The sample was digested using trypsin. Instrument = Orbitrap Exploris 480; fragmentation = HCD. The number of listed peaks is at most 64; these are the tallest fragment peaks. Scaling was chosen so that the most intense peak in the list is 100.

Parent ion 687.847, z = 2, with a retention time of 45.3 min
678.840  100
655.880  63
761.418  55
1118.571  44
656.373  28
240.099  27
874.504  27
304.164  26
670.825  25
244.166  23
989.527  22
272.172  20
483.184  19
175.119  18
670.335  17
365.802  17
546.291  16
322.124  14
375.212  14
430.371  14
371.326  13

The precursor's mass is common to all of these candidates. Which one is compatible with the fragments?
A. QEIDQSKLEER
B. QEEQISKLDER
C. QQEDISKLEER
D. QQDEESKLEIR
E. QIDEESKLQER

Choice C (QQEDISKLEER). Count the b and y ions that match: 4 for A, 2 for B, 7 for C, 3 for D and 2 for E.

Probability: 99%
Ions assigned:
y1: 175.119
y2: 304.164
y4: 546.291
y6: 761.418
y7: 874.504
y8: 989.527
y9: 1118.571
y5-H2O: 656.373
b2-NH3: 240.099
b4-H2O: 483.184
precursor-H2O²⁺: 678.840